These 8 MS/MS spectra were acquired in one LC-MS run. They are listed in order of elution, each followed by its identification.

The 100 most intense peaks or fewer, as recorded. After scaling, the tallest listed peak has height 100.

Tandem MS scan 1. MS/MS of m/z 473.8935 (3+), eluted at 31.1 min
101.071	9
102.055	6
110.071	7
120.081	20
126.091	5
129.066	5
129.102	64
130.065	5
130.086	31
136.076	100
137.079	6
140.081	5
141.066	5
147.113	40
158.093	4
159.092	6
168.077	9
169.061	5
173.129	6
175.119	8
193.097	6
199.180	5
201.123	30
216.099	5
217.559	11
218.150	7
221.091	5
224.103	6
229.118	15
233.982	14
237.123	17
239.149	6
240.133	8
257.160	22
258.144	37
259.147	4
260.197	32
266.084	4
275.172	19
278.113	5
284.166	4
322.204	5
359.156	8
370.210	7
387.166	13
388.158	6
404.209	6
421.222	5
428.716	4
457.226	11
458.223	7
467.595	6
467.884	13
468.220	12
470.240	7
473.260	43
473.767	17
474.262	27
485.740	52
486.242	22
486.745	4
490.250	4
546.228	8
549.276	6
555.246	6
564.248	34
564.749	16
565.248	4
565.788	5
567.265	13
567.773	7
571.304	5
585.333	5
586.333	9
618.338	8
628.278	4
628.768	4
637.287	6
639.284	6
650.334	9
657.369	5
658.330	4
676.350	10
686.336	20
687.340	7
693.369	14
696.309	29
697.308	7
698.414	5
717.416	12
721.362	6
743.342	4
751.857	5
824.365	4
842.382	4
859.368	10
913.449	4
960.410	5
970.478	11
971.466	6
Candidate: QGTYGGYFRDQK (0.99)
Assignments: 136.08 = Imm-Y | 129.10 = y(1)-H2O | 485.74 = y(8)²⁺ | 147.11 = y(1) | 258.14 = y(2)-NH3 | 564.25 = b(6) | 130.09 = y(1)-NH3 | 486.24 = y(8)²⁺ 13C | 120.08 = Imm-F | 275.17 = y(2) | 693.37 = y(5) | 467.88 = p-H2O³⁺ | 567.27 = y(9)²⁺ | 468.22 = p-H2O³⁺ 13C | 970.48 = y(8) | 457.23 = y(7)²⁺ | 676.35 = y(5)-NH3 | 168.08 = b(2)-H2O | 101.07 = a(1) | 546.23 = b(6)-H2O | 637.29 = b(11)²⁺ | 193.10 = YG-CO internal | 137.08 = Imm-Y 13C | 221.09 = YG internal | 278.11 = YGG internal | 169.06 = b(2)-NH3 | 913.45 = y(7) | 565.25 = b(6) 13C | 628.28 = b(11)-H2O²⁺ | 158.09 = a(2) | 428.72 = y(6)²⁺ | 486.75 = y(8)²⁺ 13C2 | 259.15 = y(2)-NH3 13C | 628.77 = b(11)-NH3²⁺
Likely also present: KQQISLATQM[+15.9949]VR [z=3] - 175.12 = y(1) | 257.16 = b(2) | 421.22 = y(3) | 585.33 = b(5) | 650.33 = y(5) | 721.36 = y(6)

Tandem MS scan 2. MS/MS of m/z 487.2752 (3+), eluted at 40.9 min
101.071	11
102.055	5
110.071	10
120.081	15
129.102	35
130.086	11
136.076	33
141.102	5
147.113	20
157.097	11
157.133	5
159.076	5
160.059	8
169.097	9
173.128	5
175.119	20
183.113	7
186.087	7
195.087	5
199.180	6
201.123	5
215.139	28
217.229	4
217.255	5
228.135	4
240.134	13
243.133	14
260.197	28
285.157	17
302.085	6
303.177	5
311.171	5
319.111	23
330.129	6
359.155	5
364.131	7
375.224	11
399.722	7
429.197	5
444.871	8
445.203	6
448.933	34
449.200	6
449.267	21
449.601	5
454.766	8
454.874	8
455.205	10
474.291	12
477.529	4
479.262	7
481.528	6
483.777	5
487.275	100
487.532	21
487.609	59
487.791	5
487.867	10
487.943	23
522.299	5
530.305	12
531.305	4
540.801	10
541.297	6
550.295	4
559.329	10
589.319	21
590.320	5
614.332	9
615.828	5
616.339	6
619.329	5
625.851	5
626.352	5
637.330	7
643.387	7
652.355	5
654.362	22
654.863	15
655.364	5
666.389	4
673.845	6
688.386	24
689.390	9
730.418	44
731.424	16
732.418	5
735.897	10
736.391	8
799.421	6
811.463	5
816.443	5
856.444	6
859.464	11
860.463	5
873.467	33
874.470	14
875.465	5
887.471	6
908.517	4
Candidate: DARGLTPLAYARR (0.90)
Assignments: 487.28 = p³⁺ | 487.61 = p³⁺ 13C | 448.93 = y(12)³⁺ | 136.08 = Imm-Y | 487.94 = p³⁺ 13C2 | 449.27 = y(12)³⁺ 13C | 175.12 = y(1) | 375.22 = y(6)²⁺ | 559.33 = y(10)²⁺ | 614.33 = b(6) | 619.33 = y(5)-NH3 | 522.30 = y(9)-NH3²⁺ | 732.42 = y(6)-NH3 | 159.08 = a(2) | 449.60 = y(12)³⁺ 13C2

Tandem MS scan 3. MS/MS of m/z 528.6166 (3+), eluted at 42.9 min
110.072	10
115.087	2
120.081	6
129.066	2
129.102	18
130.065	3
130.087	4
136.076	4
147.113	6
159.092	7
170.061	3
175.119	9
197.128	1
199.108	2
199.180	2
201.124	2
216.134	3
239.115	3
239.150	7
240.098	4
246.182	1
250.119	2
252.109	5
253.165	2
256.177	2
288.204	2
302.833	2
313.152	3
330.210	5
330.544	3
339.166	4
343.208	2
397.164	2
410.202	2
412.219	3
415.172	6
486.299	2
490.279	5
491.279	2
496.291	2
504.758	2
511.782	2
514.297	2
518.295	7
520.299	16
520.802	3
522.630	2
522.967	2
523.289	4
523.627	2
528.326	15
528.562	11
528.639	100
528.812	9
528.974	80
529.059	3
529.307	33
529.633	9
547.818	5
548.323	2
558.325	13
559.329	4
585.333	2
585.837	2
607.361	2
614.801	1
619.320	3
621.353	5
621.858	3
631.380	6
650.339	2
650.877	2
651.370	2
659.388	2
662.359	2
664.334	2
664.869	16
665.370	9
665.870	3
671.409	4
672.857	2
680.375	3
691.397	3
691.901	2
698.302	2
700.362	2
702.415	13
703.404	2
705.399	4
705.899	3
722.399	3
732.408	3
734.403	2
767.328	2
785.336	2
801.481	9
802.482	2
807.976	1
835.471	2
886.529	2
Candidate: HNYPWSKLPTNVK (0.99)
Assignments: 129.10 = y(1)-H2O | 558.33 = y(5) | 110.07 = Imm-H | 159.09 = Imm-W | 147.11 = y(1) | 415.17 = b(3) | 252.11 = b(2) | 130.09 = y(1)-NH3 | 559.33 = y(5) 13C | 136.08 = Imm-Y | 671.41 = y(6) | 313.15 = PTN internal | 412.22 = PTNV internal | 397.16 = b(3)-H2O | 585.33 = y(10)²⁺ | 585.84 = y(10)²⁺ 13C | 886.53 = y(8) | 504.76 = b(8)-H2O²⁺ | 767.33 = b(6)-H2O | 785.34 = b(6) | 698.30 = b(5) | 246.18 = y(2)
Likely also present: VRPTREILEFPAR [z=3] - 175.12 = y(1) | 256.18 = b(2) | 343.21 = y(3) | 490.28 = y(4) | 619.32 = y(5) | 732.41 = y(6)

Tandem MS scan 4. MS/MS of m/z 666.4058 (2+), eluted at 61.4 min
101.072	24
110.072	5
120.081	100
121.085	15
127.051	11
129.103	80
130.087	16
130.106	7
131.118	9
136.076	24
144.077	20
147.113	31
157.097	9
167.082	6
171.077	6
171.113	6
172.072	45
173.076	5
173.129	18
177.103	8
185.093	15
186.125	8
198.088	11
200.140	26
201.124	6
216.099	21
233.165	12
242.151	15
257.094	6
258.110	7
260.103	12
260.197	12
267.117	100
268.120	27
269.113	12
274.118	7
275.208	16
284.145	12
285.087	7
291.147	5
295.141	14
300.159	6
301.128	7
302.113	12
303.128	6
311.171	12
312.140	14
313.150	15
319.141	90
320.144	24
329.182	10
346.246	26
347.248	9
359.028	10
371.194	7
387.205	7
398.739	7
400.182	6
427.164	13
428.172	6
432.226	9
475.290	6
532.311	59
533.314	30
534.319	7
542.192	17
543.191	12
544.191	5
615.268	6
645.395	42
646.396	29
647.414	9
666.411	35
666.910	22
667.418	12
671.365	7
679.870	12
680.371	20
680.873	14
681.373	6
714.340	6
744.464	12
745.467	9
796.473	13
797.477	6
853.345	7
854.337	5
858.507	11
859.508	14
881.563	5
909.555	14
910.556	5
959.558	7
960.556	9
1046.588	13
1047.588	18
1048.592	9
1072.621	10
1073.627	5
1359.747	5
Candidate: AVRELINIYLK (0.90)
Assignments: 129.10 = y(1)-H2O | 666.41 = p²⁺ | 147.11 = y(1) | 136.08 = Imm-Y | 666.91 = p²⁺ 13C | 130.09 = y(1)-NH3 | 909.56 = b(8) | 796.47 = b(7) | 260.20 = y(2) | 667.42 = p²⁺ 13C2 | 1072.62 = b(9) | 130.11 = y(1)-H2O 13C | 398.74 = b(7)²⁺ | 797.48 = b(7) 13C | 171.11 = b(2) | 1073.63 = b(9) 13C | 881.56 = a(8) | 910.56 = b(8) 13C

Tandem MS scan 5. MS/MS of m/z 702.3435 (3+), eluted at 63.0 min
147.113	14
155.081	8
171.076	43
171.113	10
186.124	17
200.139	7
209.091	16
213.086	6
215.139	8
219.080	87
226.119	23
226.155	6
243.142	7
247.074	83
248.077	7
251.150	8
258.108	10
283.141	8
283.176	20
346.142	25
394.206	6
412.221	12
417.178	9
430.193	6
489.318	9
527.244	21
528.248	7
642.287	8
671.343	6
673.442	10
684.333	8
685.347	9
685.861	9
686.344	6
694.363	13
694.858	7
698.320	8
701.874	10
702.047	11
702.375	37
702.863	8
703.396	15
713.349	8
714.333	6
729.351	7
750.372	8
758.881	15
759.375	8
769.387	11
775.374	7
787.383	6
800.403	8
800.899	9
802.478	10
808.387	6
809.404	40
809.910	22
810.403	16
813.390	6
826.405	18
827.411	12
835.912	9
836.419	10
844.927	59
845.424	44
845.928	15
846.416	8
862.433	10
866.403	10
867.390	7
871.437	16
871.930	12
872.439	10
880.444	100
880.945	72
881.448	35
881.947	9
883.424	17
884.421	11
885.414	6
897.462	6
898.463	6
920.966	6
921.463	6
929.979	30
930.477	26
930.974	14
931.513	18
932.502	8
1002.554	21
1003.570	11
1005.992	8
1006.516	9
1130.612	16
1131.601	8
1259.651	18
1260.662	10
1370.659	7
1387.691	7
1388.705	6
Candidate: DMVAATEQEQAEEALRSVK (0.99)
Assignments: 880.44 = y(16)²⁺ | 219.08 = a(2) | 247.07 = b(2) | 880.95 = y(16)²⁺ 13C | 844.93 = y(15)²⁺ | 845.42 = y(15)²⁺ 13C | 809.40 = y(14)²⁺ | 881.45 = y(16)²⁺ 13C2 | 929.98 = y(17)²⁺ | 930.48 = y(17)²⁺ 13C | 346.14 = b(3) | 809.91 = y(14)²⁺ 13C | 1002.55 = y(9) | 1259.65 = y(11) | 931.51 = y(8) | 1130.61 = y(10) | 871.44 = y(16)-H2O²⁺ | 758.88 = y(13)²⁺ | 845.93 = y(15)²⁺ 13C2 | 147.11 = y(1) | 930.97 = y(17)²⁺ 13C2 | 694.36 = y(12)²⁺ | 258.11 = EQ internal | 802.48 = y(7) | 673.44 = y(6) | 171.11 = VA internal | 1260.66 = y(11) 13C | 836.42 = y(15)-H2O²⁺ 13C | 800.90 = y(14)-NH3²⁺ | 417.18 = b(4) | 685.35 = y(12)-H2O²⁺ | 489.32 = y(4) | 881.95 = y(16)²⁺ 13C3 | 835.91 = y(15)-H2O²⁺ | 750.37 = y(13)-NH3²⁺ | 800.40 = y(14)-H2O²⁺ | 1387.69 = y(12) | 248.08 = b(2) 13C | 694.86 = y(12)²⁺ 13C | 430.19 = ATEQ internal | 920.97 = y(17)-H2O²⁺ | 921.46 = y(17)-H2O²⁺ 13C | 1388.71 = y(12) 13C

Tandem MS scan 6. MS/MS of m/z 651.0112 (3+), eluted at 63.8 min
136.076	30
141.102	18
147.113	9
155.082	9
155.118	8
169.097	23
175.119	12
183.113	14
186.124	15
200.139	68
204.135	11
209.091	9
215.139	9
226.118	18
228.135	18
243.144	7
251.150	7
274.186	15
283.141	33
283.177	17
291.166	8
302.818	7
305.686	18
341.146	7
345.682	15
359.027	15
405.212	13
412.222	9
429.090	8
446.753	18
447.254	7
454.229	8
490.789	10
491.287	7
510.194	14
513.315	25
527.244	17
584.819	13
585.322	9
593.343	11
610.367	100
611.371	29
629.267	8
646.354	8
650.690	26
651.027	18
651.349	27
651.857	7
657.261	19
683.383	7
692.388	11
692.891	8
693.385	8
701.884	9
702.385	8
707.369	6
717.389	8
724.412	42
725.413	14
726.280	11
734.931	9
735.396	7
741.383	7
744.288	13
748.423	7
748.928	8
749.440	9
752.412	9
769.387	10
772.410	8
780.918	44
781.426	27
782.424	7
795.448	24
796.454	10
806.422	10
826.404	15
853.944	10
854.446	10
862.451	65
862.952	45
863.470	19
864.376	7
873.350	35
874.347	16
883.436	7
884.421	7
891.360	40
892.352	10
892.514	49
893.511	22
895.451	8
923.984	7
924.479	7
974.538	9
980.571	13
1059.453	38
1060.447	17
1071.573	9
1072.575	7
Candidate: NLYGTSIDSVRQVINSGK (0.99)
Assignments: 200.14 = a(2) | 862.45 = y(16)²⁺ | 862.95 = y(16)²⁺ 13C | 780.92 = y(15)²⁺ | 136.08 = Imm-Y | 781.43 = y(15)²⁺ 13C | 228.14 = b(2) | 186.12 = y(2)-H2O | 405.21 = y(4) | 204.14 = y(2) | 853.94 = y(16)-NH3²⁺ | 854.45 = y(16)-NH3²⁺ 13C | 147.11 = y(1) | 752.41 = y(14)²⁺ | 701.88 = y(13)²⁺ | 291.17 = y(3) | 702.39 = y(13)²⁺ 13C | 772.41 = y(15)-NH3²⁺
Likely also present: DQEHFSFPAPANPPLQR [z=3] - 175.12 = y(1) | 510.19 = b(4) | 513.32 = y(4) | 610.37 = y(5) | 657.26 = b(5) | 724.41 = y(6) | 795.45 = y(7) | 891.36 = b(7) | 1059.45 = b(9)

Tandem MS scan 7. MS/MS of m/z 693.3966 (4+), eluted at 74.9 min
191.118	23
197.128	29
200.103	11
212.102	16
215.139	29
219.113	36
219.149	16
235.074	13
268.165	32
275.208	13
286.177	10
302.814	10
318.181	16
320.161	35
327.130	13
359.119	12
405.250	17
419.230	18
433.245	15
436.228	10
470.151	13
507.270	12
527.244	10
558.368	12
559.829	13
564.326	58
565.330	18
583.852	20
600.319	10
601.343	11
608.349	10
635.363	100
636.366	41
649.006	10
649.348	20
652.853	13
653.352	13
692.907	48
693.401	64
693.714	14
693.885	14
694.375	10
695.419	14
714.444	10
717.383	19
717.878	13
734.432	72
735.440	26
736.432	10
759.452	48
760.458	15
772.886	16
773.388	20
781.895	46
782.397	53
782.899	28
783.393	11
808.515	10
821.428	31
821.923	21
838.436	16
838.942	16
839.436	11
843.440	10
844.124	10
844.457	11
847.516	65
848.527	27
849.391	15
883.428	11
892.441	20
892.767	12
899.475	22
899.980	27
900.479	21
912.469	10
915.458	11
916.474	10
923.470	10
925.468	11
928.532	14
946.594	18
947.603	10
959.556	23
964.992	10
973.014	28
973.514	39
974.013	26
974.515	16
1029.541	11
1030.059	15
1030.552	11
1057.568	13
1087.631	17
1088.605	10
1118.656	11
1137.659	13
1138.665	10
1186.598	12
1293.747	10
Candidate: KIVSTHHLLADVYGVTEVLHGLQLK (0.90)
Assignments: 973.51 = b(18)-NH3²⁺ | 973.01 = b(18)-H2O²⁺ | 974.01 = b(18)-NH3²⁺ 13C | 974.52 = b(18)-NH3²⁺ 13C2 | 1030.06 = b(19)-NH3²⁺ | 695.42 = y(6) | 1137.66 = y(10) | 558.37 = y(5) | 1030.55 = b(19)-NH3²⁺ 13C | 808.52 = y(7) | 608.35 = b(11)²⁺ | 1293.75 = y(12) | 1138.67 = y(10) 13C

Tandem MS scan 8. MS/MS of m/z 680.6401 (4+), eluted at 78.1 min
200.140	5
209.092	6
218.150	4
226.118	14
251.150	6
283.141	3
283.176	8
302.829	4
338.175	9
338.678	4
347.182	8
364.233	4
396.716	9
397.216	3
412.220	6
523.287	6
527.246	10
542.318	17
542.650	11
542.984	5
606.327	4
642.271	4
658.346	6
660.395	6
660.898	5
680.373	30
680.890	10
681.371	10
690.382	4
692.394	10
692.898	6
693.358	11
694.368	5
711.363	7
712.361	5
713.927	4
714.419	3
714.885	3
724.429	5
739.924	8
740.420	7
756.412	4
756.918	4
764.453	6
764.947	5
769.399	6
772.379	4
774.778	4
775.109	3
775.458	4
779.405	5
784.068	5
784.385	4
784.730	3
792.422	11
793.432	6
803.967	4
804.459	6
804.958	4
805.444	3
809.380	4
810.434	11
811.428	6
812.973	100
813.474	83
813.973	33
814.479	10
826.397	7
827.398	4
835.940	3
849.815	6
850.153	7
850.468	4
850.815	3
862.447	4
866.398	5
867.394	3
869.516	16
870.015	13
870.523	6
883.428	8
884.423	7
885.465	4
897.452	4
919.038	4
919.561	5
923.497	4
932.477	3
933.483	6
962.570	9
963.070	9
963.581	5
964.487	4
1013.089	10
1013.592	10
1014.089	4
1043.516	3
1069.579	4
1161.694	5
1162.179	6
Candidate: ATPGAPSLTSVIPTAVERLKEQNLVK (0.90)
Assignments: 812.97 = y(14)²⁺ | 813.47 = y(14)²⁺ 13C | 813.97 = y(14)²⁺ 13C2 | 542.32 = y(14)³⁺ | 869.52 = y(15)²⁺ | 226.12 = PGA internal | 870.02 = y(15)²⁺ 13C | 542.65 = y(14)³⁺ 13C | 1013.59 = y(18)²⁺ 13C | 1013.09 = y(18)²⁺ | 814.48 = y(14)²⁺ 13C3 | 962.57 = y(17)²⁺ | 963.07 = y(17)²⁺ 13C | 850.15 = y(24)³⁺ 13C | 804.46 = y(14)-NH3²⁺ | 849.82 = y(24)³⁺ | 764.45 = y(13)²⁺ | 870.52 = y(15)²⁺ 13C2 | 523.29 = PGAPSL internal | 764.95 = y(13)²⁺ 13C | 963.58 = y(17)²⁺ 13C2 | 1161.69 = y(21)²⁺ | 542.98 = y(14)³⁺ 13C2 | 803.97 = y(14)-H2O²⁺ | 1014.09 = y(18)²⁺ 13C2 | 713.93 = y(12)²⁺ | 804.96 = y(14)-NH3²⁺ 13C | 774.78 = y(21)³⁺ | 919.04 = y(16)²⁺ | 775.11 = y(21)³⁺ 13C

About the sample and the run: Material from Mus musculus was analysed. The protein sample was treated with trypsin for digestion. The peptide ions were fragmented by HCD; the mass spectrometer was Q Exactive HF-X.